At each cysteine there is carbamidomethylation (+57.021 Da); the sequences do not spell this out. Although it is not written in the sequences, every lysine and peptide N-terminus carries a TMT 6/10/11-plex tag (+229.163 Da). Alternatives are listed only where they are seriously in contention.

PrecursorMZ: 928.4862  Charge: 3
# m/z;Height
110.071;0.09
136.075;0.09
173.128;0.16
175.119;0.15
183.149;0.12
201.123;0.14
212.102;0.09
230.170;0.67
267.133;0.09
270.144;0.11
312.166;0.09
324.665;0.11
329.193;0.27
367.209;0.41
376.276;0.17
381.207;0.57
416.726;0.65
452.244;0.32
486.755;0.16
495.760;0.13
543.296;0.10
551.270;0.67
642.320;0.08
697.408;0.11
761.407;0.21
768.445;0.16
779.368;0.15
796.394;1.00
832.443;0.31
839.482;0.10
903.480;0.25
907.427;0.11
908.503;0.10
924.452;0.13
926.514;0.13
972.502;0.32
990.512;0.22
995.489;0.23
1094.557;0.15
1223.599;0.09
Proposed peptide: SSM[+15.9949]PLAASISAVSLEVAQPGPSEGPR
Estimated probability: 0.99
Next best: n/a
Explained intensity: 64%
Bonds covered: 13 of 25
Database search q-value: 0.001
Specificity: one end was not made by the enzyme
Fragment matches:
| m/z | ion |
|---|---|
| 173.128 | int. SI-CO |
| 175.119 | y1 |
| 201.123 | int. SI |
| 230.170 | whole tag |
| 312.166 | y3-NH3 |
| 329.193 | y3 |
| 551.270 | b3 |
| 642.320 | y6 |
| 697.408 | b5-CH4SO |
| 761.407 | b5 |
| 768.445 | b6-CH4SO |
| 779.368 | y8-NH3 |
| 796.394 | y8 |
| 832.443 | b6 |
| 839.482 | b7-CH4SO |
| 903.480 | b7 |
| 907.427 | y9-NH3 |
| 924.452 | y9 |
| 926.514 | b8-CH4SO |
| 972.502 | b8-H2O |
| 990.512 | b8 |
| 995.489 | y10 |
| 1094.557 | y11 |
| 1223.599 | y12 |

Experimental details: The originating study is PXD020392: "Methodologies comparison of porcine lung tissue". The sample was sourced from Sus scrofa domesticus. Recorded for this sample: material: lung tissue; tmt mix: control and hydrogen sulfide inhalation lung samples; fraction: fraction 4. The enzyme used for digestion was trypsin. Spectra were recorded on Orbitrap Fusion Lumos using HCD fragmentation.